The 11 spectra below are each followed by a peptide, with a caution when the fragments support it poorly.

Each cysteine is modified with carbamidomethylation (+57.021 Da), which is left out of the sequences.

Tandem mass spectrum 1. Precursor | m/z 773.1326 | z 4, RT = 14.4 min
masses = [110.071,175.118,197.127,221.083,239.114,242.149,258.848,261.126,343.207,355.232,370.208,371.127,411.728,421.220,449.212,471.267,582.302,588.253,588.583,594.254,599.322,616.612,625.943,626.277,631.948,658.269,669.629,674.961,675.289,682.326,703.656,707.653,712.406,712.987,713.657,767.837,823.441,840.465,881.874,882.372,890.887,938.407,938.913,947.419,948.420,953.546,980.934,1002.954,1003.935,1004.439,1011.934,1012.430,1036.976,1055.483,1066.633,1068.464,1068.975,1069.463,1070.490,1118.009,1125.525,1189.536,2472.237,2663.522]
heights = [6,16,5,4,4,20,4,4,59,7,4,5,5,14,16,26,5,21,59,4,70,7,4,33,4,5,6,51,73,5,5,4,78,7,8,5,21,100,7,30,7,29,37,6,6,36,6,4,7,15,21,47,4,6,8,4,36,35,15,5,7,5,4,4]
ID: QVTHPNYNSRTHDNDLMLLQLQQPAR
Confidence: probable
Close rivals: none
Order not fixed by the main ion series: Q1-M17, P24-A25
Peaks accounted for: imm H = 110.07 | y1 = 175.12 | internal TH = 239.11 | internal LQ = 242.15 | y3 = 343.21 | internal LLQ = 355.23 | internal QLQ = 370.21 | b4-NH3 = 449.21 | y4 = 471.27 | y5-NH3 = 582.30 | y5 = 599.32 | y6 = 712.41 | y7-NH3 = 823.44 | y7 = 840.47 | b15-NH3(2+) = 881.87 | y8 = 953.55 | b17-NH3(2+) = 1003.94 | b17-NH3(2+) M+1 = 1004.44 | y9 = 1066.63 | b19(2+) = 1125.53

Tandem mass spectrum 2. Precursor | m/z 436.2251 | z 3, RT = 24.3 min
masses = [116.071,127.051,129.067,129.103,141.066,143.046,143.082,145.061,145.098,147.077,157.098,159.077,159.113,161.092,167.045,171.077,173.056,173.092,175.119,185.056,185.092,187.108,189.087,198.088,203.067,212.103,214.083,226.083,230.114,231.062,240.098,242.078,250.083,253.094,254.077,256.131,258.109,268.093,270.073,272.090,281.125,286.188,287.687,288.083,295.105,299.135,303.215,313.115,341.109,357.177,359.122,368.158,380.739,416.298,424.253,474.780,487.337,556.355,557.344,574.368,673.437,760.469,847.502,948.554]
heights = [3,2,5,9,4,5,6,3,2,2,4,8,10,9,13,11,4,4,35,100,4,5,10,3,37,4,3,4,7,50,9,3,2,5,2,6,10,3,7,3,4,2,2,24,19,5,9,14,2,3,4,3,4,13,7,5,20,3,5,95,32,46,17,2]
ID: DDGATSSVSALKR
Confidence: confident
Close rivals: none
Order not fixed by the main ion series: none
Peaks accounted for: internal GA = 129.07 | internal SA-H2O = 141.07 | internal DG-CO = 145.06 | internal AT-CO = 145.10 | internal SA = 159.08 | internal SV-CO = 159.11 | internal TS-CO = 161.09 | internal TS-H2O = 171.08 | internal DG = 173.06 | internal AT = 173.09 | y1 = 175.12 | internal SV = 187.11 | internal TS = 189.09 | a2 = 203.07 | internal GAT-H2O = 212.10 | internal GAT = 230.11 | b2 = 231.06 | b3-H2O = 270.07 | y2-NH3 = 286.19 | y5(2+) = 287.69 | b3 = 288.08 | y2 = 303.22 | b4-H2O = 341.11 | b4 = 359.12 | y7(2+) = 380.74 | y3 = 416.30 | y8(2+) = 424.25 | y9(2+) = 474.78 | y4 = 487.34 | y5-H2O = 556.36 | y5-NH3 = 557.34 | y5 = 574.37 | y6 = 673.44 | y7 = 760.47 | y8 = 847.50 | y9 = 948.55

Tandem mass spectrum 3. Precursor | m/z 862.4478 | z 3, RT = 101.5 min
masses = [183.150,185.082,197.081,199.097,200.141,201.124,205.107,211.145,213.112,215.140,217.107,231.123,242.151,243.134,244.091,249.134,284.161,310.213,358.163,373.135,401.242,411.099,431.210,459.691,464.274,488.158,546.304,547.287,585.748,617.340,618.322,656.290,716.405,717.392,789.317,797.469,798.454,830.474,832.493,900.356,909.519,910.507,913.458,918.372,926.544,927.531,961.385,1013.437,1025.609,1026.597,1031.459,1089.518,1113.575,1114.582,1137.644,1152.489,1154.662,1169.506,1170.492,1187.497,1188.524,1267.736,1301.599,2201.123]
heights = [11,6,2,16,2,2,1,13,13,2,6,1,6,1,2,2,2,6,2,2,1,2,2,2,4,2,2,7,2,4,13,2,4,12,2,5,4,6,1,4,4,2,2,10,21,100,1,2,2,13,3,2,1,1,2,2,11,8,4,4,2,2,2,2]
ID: TSIEDQDELSSLLQVPLVAGTVN[+0.9840]R
Confidence: confident
Close rivals: none
Order not fixed by the main ion series: T1-E4, D5-E8, S10-L12, G20-R24
Peaks accounted for: internal PL-CO = 183.15 | internal SI = 201.12 | internal PL = 211.15 | internal IE-CO = 215.14 | internal LQ = 242.15 | internal IE = 243.13 | b3-H2O = 284.16 | internal VPL = 310.21 | internal IED = 358.16 | internal EDQ = 373.14 | internal LSSL = 401.24 | b4 = 431.21 | y9(2+) = 464.27 | y5 = 547.29 | y6 = 618.32 | b6-H2O = 656.29 | y7 = 717.39 | y8 = 830.47 | b8-H2O = 900.36 | y9-H2O = 909.52 | y9-NH3 = 910.51 | b8 = 918.37 | y9 = 927.53 | b9-H2O = 1013.44 | y10 = 1026.60 | b9 = 1031.46 | y11-NH3 = 1137.64 | y11 = 1154.66 | b11-H2O = 1187.50 | y12 = 1267.74

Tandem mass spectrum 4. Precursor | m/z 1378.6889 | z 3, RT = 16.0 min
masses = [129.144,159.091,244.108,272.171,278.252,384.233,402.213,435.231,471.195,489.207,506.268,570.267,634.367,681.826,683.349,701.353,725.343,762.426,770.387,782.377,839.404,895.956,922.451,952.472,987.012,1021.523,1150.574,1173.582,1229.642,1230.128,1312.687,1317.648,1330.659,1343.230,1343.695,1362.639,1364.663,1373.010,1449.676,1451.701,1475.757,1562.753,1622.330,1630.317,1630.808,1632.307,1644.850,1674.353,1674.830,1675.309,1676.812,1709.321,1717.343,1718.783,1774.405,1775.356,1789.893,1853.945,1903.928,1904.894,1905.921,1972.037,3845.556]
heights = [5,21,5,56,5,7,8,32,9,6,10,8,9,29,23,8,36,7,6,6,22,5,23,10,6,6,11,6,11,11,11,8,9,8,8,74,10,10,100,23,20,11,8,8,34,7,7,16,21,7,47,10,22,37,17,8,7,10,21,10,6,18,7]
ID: VSGWGTISSPIARYPASLQCVNINISPDEVCQKAYPR
Confidence: confident
Close rivals: none
Order not fixed by the main ion series: V1-I7, P10-R13, P15-Q19, C20-V21, P27-D28, P36-R37
Peaks accounted for: imm W = 159.09 | internal GW = 244.11 | y2 = 272.17 | y3 = 435.23 | y4 = 506.27 | b6-H2O = 570.27 | y5 = 634.37 | y11(2+) = 681.83 | b7-H2O = 683.35 | b7 = 701.35 | y12(2+) = 725.34 | y6 = 762.43 | b8-H2O = 770.39 | y7 = 922.45 | y16(2+) = 952.47 | y8 = 1021.52 | y9 = 1150.57 | b23(2+) = 1229.64 | b13 = 1312.69 | y11 = 1362.64 | precursor-NH3(3+) = 1373.01 | y12 = 1449.68 | b14 = 1475.76 | y13 = 1562.75 | y28(2+) = 1630.32 | y14 = 1676.81 | y30(2+) = 1717.34 | y15 = 1789.89 | y16 = 1903.93 | b19 = 1972.04

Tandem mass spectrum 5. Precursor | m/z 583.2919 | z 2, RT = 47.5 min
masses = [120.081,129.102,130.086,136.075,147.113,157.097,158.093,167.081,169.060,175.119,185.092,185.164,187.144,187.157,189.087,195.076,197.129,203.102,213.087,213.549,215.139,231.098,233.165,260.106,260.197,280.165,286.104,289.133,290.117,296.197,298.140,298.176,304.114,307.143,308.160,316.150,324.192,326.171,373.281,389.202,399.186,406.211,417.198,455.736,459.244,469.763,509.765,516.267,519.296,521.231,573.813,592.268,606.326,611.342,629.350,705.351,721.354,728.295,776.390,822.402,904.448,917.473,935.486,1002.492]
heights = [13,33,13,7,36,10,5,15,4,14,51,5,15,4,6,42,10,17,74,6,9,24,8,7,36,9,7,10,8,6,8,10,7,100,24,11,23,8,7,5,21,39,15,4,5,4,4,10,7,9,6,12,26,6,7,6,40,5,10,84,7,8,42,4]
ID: [+42.0106]-STLTDSLVCK
Confidence: confident
Close rivals: none
Order not fixed by the main ion series: S1-T2
Peaks accounted for: y1-H2O = 129.10 | y1-NH3 = 130.09 | y1 = 147.11 | internal TL-CO = 187.14 | internal TL-H2O = 197.13 | a2 = 203.10 | b2-H2O = 213.09 | internal TL = 215.14 | b2 = 231.10 | internal VC = 260.11 | internal TDS-H2O = 286.10 | y2-H2O = 289.13 | y2-NH3 = 290.12 | internal DSL-H2O = 298.14 | internal TDS = 304.11 | y2 = 307.14 | internal DSL = 316.15 | b3-H2O = 326.17 | y3 = 406.21 | internal LTDS = 417.20 | y8-H2O(2+) = 459.24 | y9-H2O(2+) = 509.77 | y4 = 519.30 | y5 = 606.33 | y6 = 721.35 | y7 = 822.40 | y8-H2O = 917.47 | y8 = 935.49

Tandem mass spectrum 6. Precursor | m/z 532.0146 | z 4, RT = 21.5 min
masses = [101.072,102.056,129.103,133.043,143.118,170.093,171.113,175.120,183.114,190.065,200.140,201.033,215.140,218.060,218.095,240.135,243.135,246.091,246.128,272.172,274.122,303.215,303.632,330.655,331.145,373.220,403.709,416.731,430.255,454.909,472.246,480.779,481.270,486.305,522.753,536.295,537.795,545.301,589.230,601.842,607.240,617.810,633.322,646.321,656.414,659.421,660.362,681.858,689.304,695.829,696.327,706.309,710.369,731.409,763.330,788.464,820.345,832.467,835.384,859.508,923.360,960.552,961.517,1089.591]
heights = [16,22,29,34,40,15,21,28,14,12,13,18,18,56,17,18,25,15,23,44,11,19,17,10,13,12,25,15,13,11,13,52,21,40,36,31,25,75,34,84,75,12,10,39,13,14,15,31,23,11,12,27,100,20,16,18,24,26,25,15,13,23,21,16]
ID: KM[+15.9949]EDSVGCLETAEEVKRK
Confidence: confident
Close rivals: none
Order not fixed by the main ion series: K1-S5, E14-K16, R17-K18
Peaks accounted for: imm E = 102.06 | y1-H2O = 129.10 | imm C(cam) = 133.04 | internal GC-CO = 190.07 | internal LE-CO = 215.14 | internal GC = 218.06 | internal LE = 243.14 | internal CL-CO = 246.13 | internal CL = 274.12 | y2 = 303.22 | internal GCL = 331.15 | y7(2+) = 430.26 | y11(3+) = 454.91 | y8(2+) = 480.78 | y9-H2O(2+) = 536.30 | y9(2+) = 545.30 | b5-H2O = 589.23 | y10(2+) = 601.84 | b5 = 607.24 | y5 = 659.42 | y11(2+) = 681.86 | b6 = 706.31 | y12(2+) = 710.37 | b7 = 763.33 | y6 = 788.46 | y7 = 859.51 | b8 = 923.36 | y8 = 960.55 | y9 = 1089.59

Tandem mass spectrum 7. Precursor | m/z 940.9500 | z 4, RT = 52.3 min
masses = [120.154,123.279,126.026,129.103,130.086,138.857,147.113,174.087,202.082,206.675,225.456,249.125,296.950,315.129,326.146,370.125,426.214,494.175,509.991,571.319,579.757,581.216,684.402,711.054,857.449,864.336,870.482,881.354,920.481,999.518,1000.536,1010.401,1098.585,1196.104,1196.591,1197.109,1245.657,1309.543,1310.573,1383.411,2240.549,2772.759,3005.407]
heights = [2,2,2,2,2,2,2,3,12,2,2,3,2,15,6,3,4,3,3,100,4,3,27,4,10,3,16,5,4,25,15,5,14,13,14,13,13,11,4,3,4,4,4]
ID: GRMSMKEVDEQMLSVQSKNSSYFVEWIPNNVK
Confidence: possible
Close rivals: none
Peaks accounted for: y1-H2O = 129.10 | y1-NH3 = 130.09 | y1 = 147.11 | internal NS-CO = 174.09 | internal NS = 202.08 | internal PNN = 326.15 | y5 = 571.32 | y6 = 684.40 | y7 = 870.48 | y8 = 999.52 | y9 = 1098.59 | y10 = 1245.66

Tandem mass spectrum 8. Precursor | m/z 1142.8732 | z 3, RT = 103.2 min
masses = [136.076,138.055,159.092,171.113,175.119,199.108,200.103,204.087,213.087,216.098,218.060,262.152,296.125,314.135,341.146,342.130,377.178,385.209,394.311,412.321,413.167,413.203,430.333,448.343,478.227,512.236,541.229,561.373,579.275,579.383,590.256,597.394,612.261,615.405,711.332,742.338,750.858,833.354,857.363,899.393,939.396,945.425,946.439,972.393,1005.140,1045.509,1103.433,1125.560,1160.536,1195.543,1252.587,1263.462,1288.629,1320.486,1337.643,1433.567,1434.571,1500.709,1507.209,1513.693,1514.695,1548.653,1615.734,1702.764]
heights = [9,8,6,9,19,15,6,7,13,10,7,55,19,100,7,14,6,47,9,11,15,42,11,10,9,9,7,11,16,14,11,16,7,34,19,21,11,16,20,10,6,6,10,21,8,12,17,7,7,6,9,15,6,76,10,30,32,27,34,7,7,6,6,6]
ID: PTDVPDQGLLCDLLWSDPDKDVLGWGENDR selected as M+1
Confidence: probable
Close rivals: none
Order not fixed by the main ion series: P1-T2, P5-L10, C11-W15, P18-D19, G24-W25, G26-D29
Peaks accounted for: imm W = 159.09 | a2 = 171.11 | y1 = 175.12 | b2 = 199.11 | b3-H2O = 296.13 | b3 = 314.14 | internal PDQ = 341.15 | a4 = 385.21 | b4 = 413.20 | y5 = 590.26 | y13(2+) = 750.86 | y7 = 833.35 | y8 = 946.44 | y9 = 1045.51 | y10 = 1160.54 | y20(2+) = 1195.54 | y11 = 1288.63 | y13 = 1500.71 | y26(2+) = 1507.21 | y14 = 1615.73 | y15 = 1702.76

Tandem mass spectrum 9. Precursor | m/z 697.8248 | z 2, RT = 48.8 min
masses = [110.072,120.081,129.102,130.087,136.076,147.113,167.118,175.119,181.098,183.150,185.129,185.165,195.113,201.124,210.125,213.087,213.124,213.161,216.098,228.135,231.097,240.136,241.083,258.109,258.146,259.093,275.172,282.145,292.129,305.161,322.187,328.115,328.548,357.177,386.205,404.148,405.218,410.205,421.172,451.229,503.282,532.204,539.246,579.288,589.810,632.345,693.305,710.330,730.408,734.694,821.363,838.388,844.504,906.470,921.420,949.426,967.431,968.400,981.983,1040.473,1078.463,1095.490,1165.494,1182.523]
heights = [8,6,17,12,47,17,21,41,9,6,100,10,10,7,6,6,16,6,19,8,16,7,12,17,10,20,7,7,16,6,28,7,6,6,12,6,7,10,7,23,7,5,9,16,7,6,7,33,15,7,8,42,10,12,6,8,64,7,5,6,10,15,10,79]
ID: [+42.0106]-GISQEQMQEFR
Confidence: confident
Close rivals: none
Order not fixed by the main ion series: G1-I2
Peaks accounted for: imm F = 120.08 | y1 = 175.12 | a2 = 185.13 | b2-H2O = 195.11 | internal IS = 201.12 | b2 = 213.12 | internal SQ = 216.10 | internal QE = 258.11 | b3-H2O = 282.15 | y2-NH3 = 305.16 | y2 = 322.19 | b4-H2O = 410.21 | y3 = 451.23 | b5-H2O = 539.25 | y4 = 579.29 | y5-NH3 = 693.31 | y5 = 710.33 | y6-NH3 = 821.36 | y6 = 838.39 | y7-H2O = 949.43 | y7 = 967.43 | y8-NH3 = 1078.46 | y8 = 1095.49 | y9-NH3 = 1165.49 | y9 = 1182.52

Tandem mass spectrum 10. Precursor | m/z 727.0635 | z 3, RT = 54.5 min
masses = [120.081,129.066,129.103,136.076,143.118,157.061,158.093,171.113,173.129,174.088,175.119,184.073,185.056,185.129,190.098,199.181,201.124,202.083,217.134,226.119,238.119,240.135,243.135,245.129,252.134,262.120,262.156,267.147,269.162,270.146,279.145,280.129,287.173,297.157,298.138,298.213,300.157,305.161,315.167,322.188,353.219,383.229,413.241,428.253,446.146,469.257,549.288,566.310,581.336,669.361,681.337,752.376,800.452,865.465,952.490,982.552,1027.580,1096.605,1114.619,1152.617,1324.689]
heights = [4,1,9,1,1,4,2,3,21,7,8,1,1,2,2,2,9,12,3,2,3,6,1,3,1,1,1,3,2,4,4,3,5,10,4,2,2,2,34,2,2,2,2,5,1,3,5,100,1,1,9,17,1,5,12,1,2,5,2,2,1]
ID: NSLLGLEKTASISIADPFFR
Confidence: confident
Close rivals: none
Order not fixed by the main ion series: N1-S2, G5-K8, T9-A10
Peaks accounted for: imm F = 120.08 | internal LG-CO = 143.12 | y1-NH3 = 158.09 | internal LG = 171.11 | internal SL-CO = 173.13 | a2 = 174.09 | y1 = 175.12 | b2-H2O = 184.07 | b2-NH3 = 185.06 | internal IA = 185.13 | internal SL = 201.12 | b2 = 202.08 | internal PF-CO = 217.13 | internal LE = 243.14 | internal PF = 245.13 | a3 = 287.17 | b3-H2O = 297.16 | b3-NH3 = 298.14 | internal GLE = 300.16 | y2-NH3 = 305.16 | b3 = 315.17 | y2 = 322.19 | internal LGLE = 413.24 | b4 = 428.25 | y3 = 469.26 | y4-NH3 = 549.29 | y4 = 566.31 | b6-NH3 = 581.34 | y5 = 681.34 | y6 = 752.38 | y7 = 865.47 | y8 = 952.49 | b10 = 1027.58 | b11-H2O = 1096.61 | b11 = 1114.62 | y10 = 1152.62 | y12 = 1324.69

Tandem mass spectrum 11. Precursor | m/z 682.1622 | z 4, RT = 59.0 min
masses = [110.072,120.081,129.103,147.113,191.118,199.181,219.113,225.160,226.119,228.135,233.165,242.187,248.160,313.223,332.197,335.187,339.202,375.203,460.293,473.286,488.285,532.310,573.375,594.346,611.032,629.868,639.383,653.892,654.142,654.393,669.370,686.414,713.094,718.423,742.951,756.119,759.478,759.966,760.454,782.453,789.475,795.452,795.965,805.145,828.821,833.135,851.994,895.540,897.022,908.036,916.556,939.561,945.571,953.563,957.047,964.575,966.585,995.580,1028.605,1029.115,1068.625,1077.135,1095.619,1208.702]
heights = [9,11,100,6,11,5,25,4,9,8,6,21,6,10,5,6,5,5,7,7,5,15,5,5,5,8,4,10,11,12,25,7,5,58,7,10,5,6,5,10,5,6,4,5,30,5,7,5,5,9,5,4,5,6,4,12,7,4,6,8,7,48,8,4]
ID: LKAFIPQLLSRLHIEALLHGNITK
Confidence: confident
Close rivals: none
Order not fixed by the main ion series: L9-H13, G20-I22
Peaks accounted for: imm H = 110.07 | imm F = 120.08 | y1-H2O = 129.10 | y1 = 147.11 | internal AF-CO = 191.12 | internal AF = 219.11 | b2-NH3 = 225.16 | internal PQ = 226.12 | internal NI = 228.14 | b2 = 242.19 | y2 = 248.16 | b3 = 313.22 | internal AFI = 332.20 | y6(2+) = 335.19 | internal IPQ = 339.20 | b4 = 460.29 | y5 = 532.31 | b5 = 573.38 | b16(3+) = 611.03 | y23(4+) = 653.89 | y23(4+) M+1 = 654.14 | y23(4+) M+2 = 654.39 | y6 = 669.37 | y19(3+) = 718.42 | y20(3+) = 756.12 | b13(2+) = 759.48 | y7 = 782.45 | y21(3+) = 805.15 | y22(3+) = 828.82 | y8 = 895.54 | y16(2+) = 908.04 | y17(2+) = 964.58 | y9 = 966.59 | y18(2+) = 1028.61 | y18(2+) M+1 = 1029.12 | y19-NH3(2+) = 1068.63 | y19(2+) = 1077.14 | y10 = 1095.62 | y11 = 1208.70

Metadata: The specimen is from Homo sapiens. Proteins were subjected to digestion with trypsin. Fragmentation mode: HCD.